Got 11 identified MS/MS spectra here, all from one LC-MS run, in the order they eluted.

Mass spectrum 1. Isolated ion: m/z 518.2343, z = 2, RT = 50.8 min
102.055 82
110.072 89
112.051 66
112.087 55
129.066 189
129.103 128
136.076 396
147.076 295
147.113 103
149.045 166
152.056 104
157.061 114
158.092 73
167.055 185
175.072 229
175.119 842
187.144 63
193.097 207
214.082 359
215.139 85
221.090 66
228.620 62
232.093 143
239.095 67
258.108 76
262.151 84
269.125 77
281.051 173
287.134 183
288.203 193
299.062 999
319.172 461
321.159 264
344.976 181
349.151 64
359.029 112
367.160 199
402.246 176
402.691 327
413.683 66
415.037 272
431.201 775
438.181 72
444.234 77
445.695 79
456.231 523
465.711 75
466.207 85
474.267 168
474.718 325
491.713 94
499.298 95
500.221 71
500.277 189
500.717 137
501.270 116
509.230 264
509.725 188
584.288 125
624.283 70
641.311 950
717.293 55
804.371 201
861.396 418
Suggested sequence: SSGYGQHGSR (0.99)
PTMs: none
Cleavages seen: 9 of 9
Fragment annotation:
  175.119 y1+
  262.151 y2+
  319.172 y3+
  456.231 y4+
  584.288 y5+
  641.311 y6+
  321.159 y6++
  804.371 y7+
  402.691 y7++
  861.396 y8+
  431.201 y8++
  474.718 y9++
  175.072 b2+
  232.093 b3+
  717.293 b7+
  158.092 y1-NH3+
  624.283 y6-NH3+
  465.711 y9-H2O++
  466.207 y9-NH3++
  157.061 b2-H2O+
  214.082 b3-H2O+
  147.076 a2+
  509.230 precursor-H2O++
  509.725 precursor-NH3++
  193.097 int(GY-CO)
  221.090 int(GY)
  349.151 int(YGQ)
  110.072 immonium H
  112.087 immonium R-NH3
  136.076 immonium Y

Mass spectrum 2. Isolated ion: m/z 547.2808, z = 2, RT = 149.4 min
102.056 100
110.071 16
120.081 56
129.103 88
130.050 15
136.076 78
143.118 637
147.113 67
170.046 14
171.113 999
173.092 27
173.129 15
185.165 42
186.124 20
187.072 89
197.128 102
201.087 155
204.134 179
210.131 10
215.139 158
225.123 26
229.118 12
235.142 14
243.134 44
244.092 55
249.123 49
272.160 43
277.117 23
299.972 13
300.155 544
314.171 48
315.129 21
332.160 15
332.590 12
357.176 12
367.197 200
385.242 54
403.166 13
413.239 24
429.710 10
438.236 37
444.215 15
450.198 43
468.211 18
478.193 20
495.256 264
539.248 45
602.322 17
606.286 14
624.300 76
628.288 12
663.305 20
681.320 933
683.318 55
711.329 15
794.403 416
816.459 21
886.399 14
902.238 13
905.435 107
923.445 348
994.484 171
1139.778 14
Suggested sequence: VAEIGEGAYGK (0.99)
PTMs: none
Cleavages seen: 10 of 10
Fragment annotation:
  147.113 y1+
  204.134 y2+
  367.197 y3+
  438.236 y4+
  495.256 y5+
  624.300 y6+
  681.320 y7+
  794.403 y8+
  923.445 y9+
  994.484 y10+
  171.113 b2+
  300.155 b3+
  413.239 b4+
  129.103 y1-H2O+
  186.124 y2-H2O+
  606.286 y6-H2O+
  663.305 y7-H2O+
  332.160 y7-H2O++
  905.435 y9-H2O+
  143.118 a2+
  272.160 a3+
  385.242 a4+
  173.092 int(AE-CO)
  187.072 int(GE)
  201.087 int(AE)
  215.139 int(EI-CO)
  225.123 int(EI-H2O)
  243.134 int(EI)
  244.092 int(GEG)
  314.171 int(AEI)
  315.129 int(GEGA)
  357.176 int(IGEG)
  102.056 immonium E
  136.076 immonium Y

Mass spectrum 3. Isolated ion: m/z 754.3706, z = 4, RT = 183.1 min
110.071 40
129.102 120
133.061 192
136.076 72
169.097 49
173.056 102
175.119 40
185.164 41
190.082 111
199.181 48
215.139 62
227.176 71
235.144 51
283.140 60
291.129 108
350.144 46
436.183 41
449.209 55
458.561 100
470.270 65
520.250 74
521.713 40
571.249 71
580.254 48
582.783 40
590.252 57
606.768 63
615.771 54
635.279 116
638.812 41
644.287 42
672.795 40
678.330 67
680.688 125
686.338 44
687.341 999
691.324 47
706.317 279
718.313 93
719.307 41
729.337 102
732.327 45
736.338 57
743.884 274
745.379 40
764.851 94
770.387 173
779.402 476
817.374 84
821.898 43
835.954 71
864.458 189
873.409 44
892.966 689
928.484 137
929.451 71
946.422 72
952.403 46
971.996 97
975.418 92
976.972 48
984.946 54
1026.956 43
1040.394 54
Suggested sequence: GEPHDVAPN[Deamidated]GPSAGGLAIPQSSSSSSRPPTR (0.90)
PTMs: deamidation on N9
Cleavages seen: 14 of 30
Fragment annotation:
  175.119 y1+
  470.270 y4+
  638.812 y12++
  687.341 y13++
  458.561 y13+++
  743.884 y14++
  779.402 y15++
  835.954 y16++
  864.458 y17++
  892.966 y18++
  928.484 y19++
  971.996 y20++
  680.688 y21+++
  770.387 y24+++
  635.279 b6+
  706.317 b7+
  975.418 b10+
  580.254 b12++
  615.771 b13++
  644.287 b14++
  672.795 b15++
  729.337 b16++
  764.851 b17++
  678.330 y13-H2O++
  571.249 b12-H2O++
  606.768 b13-H2O++
  169.097 int(AP)
  173.056 int(N[Deamidated]G)
  350.144 int(PHD)
  520.250 int(PHDVA)
  110.071 immonium H

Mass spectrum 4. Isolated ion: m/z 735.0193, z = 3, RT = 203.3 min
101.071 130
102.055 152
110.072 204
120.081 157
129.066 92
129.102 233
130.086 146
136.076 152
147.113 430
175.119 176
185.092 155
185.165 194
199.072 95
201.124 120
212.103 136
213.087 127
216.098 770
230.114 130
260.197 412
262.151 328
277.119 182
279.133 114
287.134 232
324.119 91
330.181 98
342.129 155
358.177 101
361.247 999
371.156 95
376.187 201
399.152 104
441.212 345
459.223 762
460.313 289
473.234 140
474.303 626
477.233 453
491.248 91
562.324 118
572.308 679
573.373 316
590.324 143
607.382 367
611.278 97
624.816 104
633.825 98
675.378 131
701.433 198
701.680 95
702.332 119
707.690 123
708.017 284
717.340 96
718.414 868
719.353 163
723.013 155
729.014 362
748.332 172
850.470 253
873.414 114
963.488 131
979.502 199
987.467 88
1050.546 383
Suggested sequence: QTEVGNHPTFEDM[Oxidation]QVLVSR (0.99)
PTMs: oxidation on M13
Cleavages seen: 9 of 18
Fragment annotation:
  175.119 y1+
  262.151 y2+
  474.303 y4+
  573.373 y5+
  701.433 y6+
  963.488 y8+
  719.353 y12++
  873.414 y15++
  987.467 y17++
  230.114 b2+
  212.103 b2-H2O+
  213.087 b2-NH3+
  342.129 b3-NH3+
  611.278 b6-H2O+
  748.332 b7-H2O+
  101.071 a1+
  729.014 precursor-H2O+++
  102.055 immonium E
  110.072 immonium H
  120.081 immonium F

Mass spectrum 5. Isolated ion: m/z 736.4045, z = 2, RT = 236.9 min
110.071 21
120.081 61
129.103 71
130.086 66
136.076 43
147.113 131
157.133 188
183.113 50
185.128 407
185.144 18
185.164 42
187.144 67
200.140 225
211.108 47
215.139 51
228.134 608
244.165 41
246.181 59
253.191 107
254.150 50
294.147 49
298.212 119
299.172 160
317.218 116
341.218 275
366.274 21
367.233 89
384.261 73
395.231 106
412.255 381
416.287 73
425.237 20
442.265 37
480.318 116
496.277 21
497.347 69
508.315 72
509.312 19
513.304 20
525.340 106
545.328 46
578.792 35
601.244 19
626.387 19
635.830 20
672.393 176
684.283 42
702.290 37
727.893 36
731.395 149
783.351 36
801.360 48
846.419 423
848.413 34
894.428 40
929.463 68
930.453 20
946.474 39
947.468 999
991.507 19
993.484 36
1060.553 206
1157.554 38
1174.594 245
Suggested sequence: LAINITN[Deamidated]GEEVAVK (0.99)
PTMs: deamidation on N7
Cleavages seen: 11 of 13
Fragment annotation:
  147.113 y1+
  246.181 y2+
  317.218 y3+
  416.287 y4+
  545.328 y5+
  731.395 y7+
  846.419 y8+
  947.468 y9+
  1060.553 y10+
  1174.594 y11+
  185.128 b2+
  298.212 b3+
  412.255 b4+
  525.340 b5+
  626.387 b6+
  129.103 y1-H2O+
  130.086 y1-NH3+
  929.463 y9-H2O+
  578.792 y11-H2O++
  635.830 y12-NH3++
  395.231 b4-NH3+
  508.315 b5-NH3+
  157.133 a2+
  384.261 a4+
  497.347 a5+
  727.893 precursor-NH3++
  187.144 int(IT-CO)
  200.140 int(IN-CO)
  215.139 int(IT)
  228.134 int(IN)
  299.172 int(AIN)
  341.218 int(INI)
  442.265 int(INIT)

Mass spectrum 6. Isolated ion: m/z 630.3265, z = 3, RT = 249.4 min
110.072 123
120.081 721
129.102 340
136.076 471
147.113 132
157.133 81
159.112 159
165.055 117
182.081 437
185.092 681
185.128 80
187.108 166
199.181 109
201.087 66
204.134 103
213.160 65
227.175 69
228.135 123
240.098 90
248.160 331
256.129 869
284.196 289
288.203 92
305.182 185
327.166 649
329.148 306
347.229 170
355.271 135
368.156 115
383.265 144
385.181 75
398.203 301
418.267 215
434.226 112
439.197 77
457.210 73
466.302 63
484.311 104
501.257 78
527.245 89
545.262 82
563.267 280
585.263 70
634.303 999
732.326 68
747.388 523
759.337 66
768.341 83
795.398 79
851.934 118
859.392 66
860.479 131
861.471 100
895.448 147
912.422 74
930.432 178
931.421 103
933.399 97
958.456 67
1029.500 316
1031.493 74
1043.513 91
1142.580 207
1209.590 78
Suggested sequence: VSGLSHVDYALIAEETGK (0.99)
PTMs: none
Cleavages seen: 13 of 17
Fragment annotation:
  147.113 y1+
  204.134 y2+
  305.182 y3+
  434.226 y4+
  563.267 y5+
  634.303 y6+
  747.388 y7+
  860.479 y8+
  1209.590 y11+
  851.934 y16++
  895.448 y17++
  187.108 b2+
  795.398 b8+
  398.203 b8++
  958.456 b9+
  1029.500 b10+
  1142.580 b11+
  129.102 y1-H2O+
  545.262 y5-H2O+
  159.112 a2+
  110.072 immonium H
  136.076 immonium Y

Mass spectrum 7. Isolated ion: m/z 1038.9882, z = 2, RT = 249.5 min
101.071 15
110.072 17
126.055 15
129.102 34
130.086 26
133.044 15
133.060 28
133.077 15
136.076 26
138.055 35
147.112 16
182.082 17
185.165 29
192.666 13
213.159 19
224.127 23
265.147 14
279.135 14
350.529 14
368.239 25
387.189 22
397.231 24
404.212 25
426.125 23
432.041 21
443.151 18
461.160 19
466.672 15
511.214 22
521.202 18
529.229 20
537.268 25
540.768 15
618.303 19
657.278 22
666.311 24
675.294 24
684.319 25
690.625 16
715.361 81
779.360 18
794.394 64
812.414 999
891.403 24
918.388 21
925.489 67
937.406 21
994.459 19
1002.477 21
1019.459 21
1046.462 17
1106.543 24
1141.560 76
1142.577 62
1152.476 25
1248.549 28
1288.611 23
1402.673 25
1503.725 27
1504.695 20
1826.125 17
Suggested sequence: SSGNDLTNFTDIPPGGVEEK (0.90)
PTMs: none
Cleavages seen: 9 of 19
Fragment annotation:
  147.112 y1+
  618.303 y6+
  715.361 y7+
  812.414 y8+
  925.489 y9+
  1141.560 y11+
  1402.673 y13+
  1503.725 y14+
  461.160 b5+
  675.294 b7+
  1152.476 b11+
  129.102 y1-H2O+
  130.086 y1-NH3+
  387.189 y3-H2O+
  794.394 y8-H2O+
  443.151 b5-H2O+
  657.278 b7-H2O+
  918.388 b9-H2O+
  1019.459 b10-H2O+
  1248.549 b12-NH3+
  537.268 int(PPGGVE)

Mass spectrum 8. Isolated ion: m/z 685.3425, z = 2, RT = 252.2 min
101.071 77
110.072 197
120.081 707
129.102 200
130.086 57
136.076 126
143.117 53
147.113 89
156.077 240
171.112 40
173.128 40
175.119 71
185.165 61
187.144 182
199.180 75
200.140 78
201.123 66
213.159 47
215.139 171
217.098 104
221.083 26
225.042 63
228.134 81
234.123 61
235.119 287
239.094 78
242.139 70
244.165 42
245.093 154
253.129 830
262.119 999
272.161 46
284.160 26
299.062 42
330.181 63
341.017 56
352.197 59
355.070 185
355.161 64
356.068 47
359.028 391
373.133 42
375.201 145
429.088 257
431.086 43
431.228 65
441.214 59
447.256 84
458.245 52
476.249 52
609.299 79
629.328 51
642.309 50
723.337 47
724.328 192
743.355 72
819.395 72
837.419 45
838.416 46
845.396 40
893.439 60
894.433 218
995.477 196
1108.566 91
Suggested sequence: FNLTGLN[Deamidated]EQVPH (0.95)
PTMs: deamidation on N7
Cleavages seen: 9 of 11
Fragment annotation:
  156.077 y1+
  253.129 y2+
  352.197 y3+
  609.299 y5+
  724.328 y6+
  837.419 y7+
  894.433 y8+
  995.477 y9+
  1108.566 y10+
  262.119 b2+
  375.201 b3+
  476.249 b4+
  235.119 y2-H2O+
  819.395 y7-H2O+
  245.093 b2-NH3+
  458.245 b4-H2O+
  629.328 b6-NH3+
  234.123 a2+
  143.117 int(GL-CO)
  171.112 int(GL)
  187.144 int(LT-CO)
  200.140 int(NL-CO)
  215.139 int(LT)
  228.134 int(NL)
  272.161 int(LTG)
  373.133 int(N[Deamidated]EQ)
  101.071 immonium Q
  110.072 immonium H
  120.081 immonium F
  838.416 y7+ 13C

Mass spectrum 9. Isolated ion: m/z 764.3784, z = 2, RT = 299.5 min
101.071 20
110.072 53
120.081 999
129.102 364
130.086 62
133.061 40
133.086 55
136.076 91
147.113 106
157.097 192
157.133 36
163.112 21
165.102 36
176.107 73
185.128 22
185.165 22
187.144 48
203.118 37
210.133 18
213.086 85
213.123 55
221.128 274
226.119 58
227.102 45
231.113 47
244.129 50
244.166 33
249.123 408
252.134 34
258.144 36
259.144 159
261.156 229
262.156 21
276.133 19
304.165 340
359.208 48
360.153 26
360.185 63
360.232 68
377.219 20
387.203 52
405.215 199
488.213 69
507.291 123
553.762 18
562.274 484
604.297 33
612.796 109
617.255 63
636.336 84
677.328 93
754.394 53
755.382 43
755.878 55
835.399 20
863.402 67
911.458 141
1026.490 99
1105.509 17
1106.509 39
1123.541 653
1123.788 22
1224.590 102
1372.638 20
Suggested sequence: GVFTPDFQEFVNK (0.99)
PTMs: none
Cleavages seen: 9 of 12
Fragment annotation:
  147.113 y1+
  261.156 y2+
  507.291 y4+
  636.336 y5+
  911.458 y7+
  1026.490 y8+
  1123.541 y9+
  562.274 y9++
  1224.590 y10+
  612.796 y10++
  157.097 b2+
  304.165 b3+
  405.215 b4+
  130.086 y1-NH3+
  244.129 y2-NH3+
  1106.509 y9-NH3+
  553.762 y9-NH3++
  677.328 y11-H2O++
  387.203 b4-H2O+
  129.102 a2+
  377.219 a4+
  213.086 int(PD)
  221.128 int(FT-CO)
  231.113 int(FT-H2O)
  249.123 int(FT)
  276.133 int(FQ)
  360.153 int(PDF)
  488.213 int(PDFQ)
  617.255 int(PDFQE)
  101.071 immonium Q
  120.081 immonium F

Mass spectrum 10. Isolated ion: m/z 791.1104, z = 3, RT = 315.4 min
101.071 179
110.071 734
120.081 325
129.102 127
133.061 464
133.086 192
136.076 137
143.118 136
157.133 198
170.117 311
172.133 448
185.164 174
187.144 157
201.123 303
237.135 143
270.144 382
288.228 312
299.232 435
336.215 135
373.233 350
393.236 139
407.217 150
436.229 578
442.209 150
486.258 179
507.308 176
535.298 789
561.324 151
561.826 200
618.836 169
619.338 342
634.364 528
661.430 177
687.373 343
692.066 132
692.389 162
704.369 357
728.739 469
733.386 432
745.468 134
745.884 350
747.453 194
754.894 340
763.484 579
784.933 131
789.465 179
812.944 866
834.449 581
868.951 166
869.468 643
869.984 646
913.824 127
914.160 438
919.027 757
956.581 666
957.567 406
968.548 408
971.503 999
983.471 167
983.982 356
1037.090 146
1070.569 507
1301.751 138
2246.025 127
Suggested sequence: AVQHVVIGPSSLIVHFNEVIGR (0.90)
PTMs: none
Cleavages seen: 10 of 21
Fragment annotation:
  687.373 y6+
  834.449 y7+
  971.503 y8+
  486.258 y8++
  1070.569 y9+
  692.389 y12++
  812.944 y15++
  919.027 y17++
  968.548 y18++
  1037.090 y19++
  436.229 b4+
  535.298 b5+
  634.364 b6+
  747.453 b7+
  1301.751 b13+
  143.118 a2+
  101.071 immonium Q
  110.071 immonium H
  120.081 immonium F

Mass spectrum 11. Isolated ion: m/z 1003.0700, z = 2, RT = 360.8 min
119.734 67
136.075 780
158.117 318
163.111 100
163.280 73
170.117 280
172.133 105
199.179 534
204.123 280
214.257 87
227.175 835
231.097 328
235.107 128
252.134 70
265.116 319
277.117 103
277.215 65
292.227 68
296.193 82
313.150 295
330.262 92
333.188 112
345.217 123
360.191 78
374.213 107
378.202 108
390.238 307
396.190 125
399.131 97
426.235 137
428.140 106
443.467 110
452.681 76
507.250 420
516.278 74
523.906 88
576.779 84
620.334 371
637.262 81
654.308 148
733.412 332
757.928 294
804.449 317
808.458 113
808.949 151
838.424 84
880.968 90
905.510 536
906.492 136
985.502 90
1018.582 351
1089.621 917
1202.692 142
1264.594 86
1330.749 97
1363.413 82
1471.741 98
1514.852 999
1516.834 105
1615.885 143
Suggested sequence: LLYTPSQIALTAILSSASR (0.99)
PTMs: none
Cleavages seen: 13 of 18
Fragment annotation:
  333.188 y3+
  507.250 y5+
  620.334 y6+
  733.412 y7+
  804.449 y8+
  905.510 y9+
  1018.582 y10+
  1089.621 y11+
  1202.692 y12+
  1330.749 y13+
  1514.852 y15+
  757.928 y15++
  1615.885 y16+
  808.458 y16++
  227.175 b2+
  390.238 b3+
  880.968 y17-H2O++
  199.179 a2+
  265.116 int(YT)
  313.150 int(PSQ)
  360.191 int(LYT-H2O)
  378.202 int(LYT)
  426.235 int(PSQI)
  136.075 immonium Y

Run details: Sample species: Homo sapiens. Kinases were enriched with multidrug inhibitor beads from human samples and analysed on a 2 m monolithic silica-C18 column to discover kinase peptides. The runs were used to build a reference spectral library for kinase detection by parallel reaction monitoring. Sample details: extract: multidrug inhibitor bead kinase enrichment; method: 2 m monolithic silica-C18 column, Q Exactive. Fragmentation method: HCD.